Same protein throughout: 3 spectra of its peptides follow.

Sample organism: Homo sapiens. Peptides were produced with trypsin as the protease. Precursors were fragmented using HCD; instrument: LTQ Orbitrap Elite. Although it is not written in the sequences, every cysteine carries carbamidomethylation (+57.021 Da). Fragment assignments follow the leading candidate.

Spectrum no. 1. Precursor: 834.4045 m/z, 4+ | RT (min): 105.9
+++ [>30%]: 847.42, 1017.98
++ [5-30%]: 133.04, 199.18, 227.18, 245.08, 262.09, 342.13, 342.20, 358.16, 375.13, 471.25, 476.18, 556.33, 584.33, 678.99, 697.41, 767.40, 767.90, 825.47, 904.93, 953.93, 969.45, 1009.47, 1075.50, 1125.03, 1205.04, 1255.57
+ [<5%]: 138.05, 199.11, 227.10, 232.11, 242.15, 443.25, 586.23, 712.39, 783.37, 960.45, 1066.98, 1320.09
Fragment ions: y14++ at 767.40; y15++ +C at 847.42; y16++ +D at 904.93; y17++ +E at 969.45; y18++ +P at 1017.98; y18+++ at 678.99; y19++ +D at 1075.50; y20++ +V at 1125.03; y21++ +C at 1205.04; y22++ +T at 1255.57; b2 +IL at 227.18; b3 +D at 342.20; b4 +E at 471.25; b5 +L at 584.33; b6 +L at 697.41; b7 +Q at 825.47; y17-H2O++ at 960.45; y18-NH3++ at 1009.47; y19-NH3++ at 1066.98; a2 at 199.18; a4 at 443.25; a5 at 556.33; internal-PE-CO at 199.11; internal-PE at 227.10; internal-LQ at 242.15; internal-DE at 245.08; internal-TC at 262.09; internal-DPE at 342.13; internal-LDE at 358.16; internal-CVD at 375.13; internal-TCVD at 476.18; imm. C(cam) at 133.04; y14++ isotope at 767.90
Putative peptide: ILDELLQTCVDPEDCPVCEVAGRRFASGK
Estimated confidence: confident
Competing matches: -

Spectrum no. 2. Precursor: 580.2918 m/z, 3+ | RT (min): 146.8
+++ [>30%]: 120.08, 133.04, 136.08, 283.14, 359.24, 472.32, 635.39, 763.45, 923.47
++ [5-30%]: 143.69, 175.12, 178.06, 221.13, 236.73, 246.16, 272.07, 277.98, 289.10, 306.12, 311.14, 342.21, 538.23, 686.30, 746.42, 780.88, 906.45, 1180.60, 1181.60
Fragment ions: y1 +R at 175.12; y2 +A at 246.16; y3 +L at 359.24; y4 +L at 472.32; y5 +Y at 635.39; y6 +Q at 763.45; y7 +C at 923.47; y10 +SGI at 1180.60; b2 +YF at 311.14; y3-NH3 at 342.21; y6-NH3 at 746.42; y7-NH3 at 906.45; a2 at 283.14; internal-CQ at 289.10; imm. F at 120.08; imm. C(cam) at 133.04; imm. Y at 136.08
Putative peptide: YFTFSGICQYLLAR
Estimated confidence: confident
Competing matches: -

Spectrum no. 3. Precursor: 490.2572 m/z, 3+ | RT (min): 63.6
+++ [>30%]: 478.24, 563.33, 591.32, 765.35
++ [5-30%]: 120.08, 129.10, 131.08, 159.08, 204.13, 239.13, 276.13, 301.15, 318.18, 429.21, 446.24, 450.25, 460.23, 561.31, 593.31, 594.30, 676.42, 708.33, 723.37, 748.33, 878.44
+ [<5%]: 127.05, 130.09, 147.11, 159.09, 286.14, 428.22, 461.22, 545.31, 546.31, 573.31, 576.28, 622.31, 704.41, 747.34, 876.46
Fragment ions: y1 +K at 147.11; y2 +G at 204.13; y3 +N at 318.18; y4 +Q at 446.24; y5 +F at 593.31; y6 +D at 708.33; y7 +G at 765.35; y8 +I at 878.44; b4 at 478.24; b5 +I at 591.32; b6 +I at 704.41; b8 +GD at 876.46; y1-H2O at 129.10; y1-NH3 at 130.09; y3-NH3 at 301.15; y4-H2O at 428.22; y4-NH3 at 429.21; y5-NH3 at 576.28; y7-H2O at 747.34; y7-NH3 at 748.33; b4-H2O at 460.23; b5-H2O at 573.31; a4 at 450.25; a5 at 563.33; a6 at 676.42; internal-FQ at 276.13; internal-IGD at 286.14; imm. F at 120.08
Putative peptide: RSFSIIGDFQNGK
Estimated confidence: confident
Competing matches: -

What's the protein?
von Willebrand factor (VWF, P04275).